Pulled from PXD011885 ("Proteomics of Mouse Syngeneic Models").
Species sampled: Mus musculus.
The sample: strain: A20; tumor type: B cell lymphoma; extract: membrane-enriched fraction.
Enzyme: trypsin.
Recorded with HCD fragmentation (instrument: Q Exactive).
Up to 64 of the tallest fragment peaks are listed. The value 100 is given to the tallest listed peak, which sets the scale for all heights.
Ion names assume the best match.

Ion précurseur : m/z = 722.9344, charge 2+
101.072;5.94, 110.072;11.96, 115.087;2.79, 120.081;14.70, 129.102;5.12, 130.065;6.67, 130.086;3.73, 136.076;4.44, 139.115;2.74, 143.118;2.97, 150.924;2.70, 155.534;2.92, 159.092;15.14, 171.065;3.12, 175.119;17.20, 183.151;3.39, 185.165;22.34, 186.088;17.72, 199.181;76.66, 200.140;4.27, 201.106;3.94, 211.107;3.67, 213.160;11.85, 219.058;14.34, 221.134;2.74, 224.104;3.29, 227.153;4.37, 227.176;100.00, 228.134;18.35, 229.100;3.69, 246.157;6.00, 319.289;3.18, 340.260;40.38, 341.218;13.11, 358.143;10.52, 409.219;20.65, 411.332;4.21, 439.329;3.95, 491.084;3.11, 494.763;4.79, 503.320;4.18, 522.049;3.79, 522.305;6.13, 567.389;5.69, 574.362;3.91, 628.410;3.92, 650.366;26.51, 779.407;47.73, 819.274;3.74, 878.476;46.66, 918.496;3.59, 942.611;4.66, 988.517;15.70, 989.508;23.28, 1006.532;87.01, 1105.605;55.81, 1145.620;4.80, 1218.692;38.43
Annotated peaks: 175.119 y1, 246.157 y2, 409.219 y3, 522.305 y4, 650.366 y5, 779.407 y6, 878.476 y7, 1006.532 y8, 1105.605 y9, 1218.692 y10, 227.176 b2, 340.260 b3, 439.329 b4, 567.389 b5, 988.517 y8-H2O, 989.508 y8-NH3, 494.763 y8-H2O^2, 199.181 a2, 411.332 a4, 185.165 int LV-CO, 200.140 int VQ-CO, 213.160 int LV, 228.134 int VQ, 341.218 int LVQ, 101.072 Q immonium, 136.076 Y immonium
Candidate sequences:
1) LILVQVEQLYAR [0.99]
Monoisotopic mass: 1443.8449 Da; Precursor mass error: +6.4 ppm; Share of listed intensity explained: 80%; Bonds covered: 10 of 11; Organism: Mus musculus; Precursor neutral mass: 1443.854 Da; Residues the ladder does not order: none